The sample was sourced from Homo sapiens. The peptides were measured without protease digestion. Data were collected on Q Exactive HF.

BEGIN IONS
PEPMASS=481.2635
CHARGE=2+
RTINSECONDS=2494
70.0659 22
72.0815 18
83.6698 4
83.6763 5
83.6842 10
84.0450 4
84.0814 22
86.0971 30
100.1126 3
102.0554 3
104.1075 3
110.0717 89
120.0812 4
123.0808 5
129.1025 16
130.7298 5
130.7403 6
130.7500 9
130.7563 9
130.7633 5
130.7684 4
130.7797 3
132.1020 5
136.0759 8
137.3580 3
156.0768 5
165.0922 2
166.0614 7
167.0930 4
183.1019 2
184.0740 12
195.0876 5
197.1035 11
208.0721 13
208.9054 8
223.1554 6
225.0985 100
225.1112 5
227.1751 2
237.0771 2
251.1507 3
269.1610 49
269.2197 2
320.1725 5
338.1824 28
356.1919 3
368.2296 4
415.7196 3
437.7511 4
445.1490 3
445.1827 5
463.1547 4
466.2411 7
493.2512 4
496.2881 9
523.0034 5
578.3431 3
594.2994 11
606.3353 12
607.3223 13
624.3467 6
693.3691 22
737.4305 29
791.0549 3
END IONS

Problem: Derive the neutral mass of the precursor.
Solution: Neutral mass: 960.512 Da; formula: (m/z − 1.00728) × 2.

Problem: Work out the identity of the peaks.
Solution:
* 132.1020 = y1 +I
* 269.1610 = y2 +H
* 368.2296 = y3 +V
* 496.2881 = y5 +GA
* 624.3467 = y6 +Q
* 737.4305 = y7 +I
* 437.7511 = y8 2+ +H
* 225.0985 = b2 +SH
* 338.1824 = b3 +I
* 466.2411 = b4 +Q
* 594.2994 = b6 +GA
* 693.3691 = b7 +V
* 415.7196 = b8 2+ +H
* 251.1507 = y2-H2O
* 607.3223 = y6-NH3
* 320.1725 = b3-H2O
* 225.1112 = b4-NH3 2+
* 197.1035 = a2
* 356.1919 = QGAV internal
* 72.0815 = imm(V)
* 84.0450 = imm(Q-NH3)
* 86.0971 = imm(L/I)
* 110.0717 = imm(H)

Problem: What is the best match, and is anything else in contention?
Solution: SHIQGAVHI
Confidence in the match: secure, 99%

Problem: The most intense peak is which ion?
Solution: The signal at m/z 225.0985 corresponds to b2, namely the first 2 residues (SH), charge 1+.

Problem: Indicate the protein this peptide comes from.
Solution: Dual specificity protein phosphatase 10 (DUSP10, Q9Y6W6), residues 186 to 194.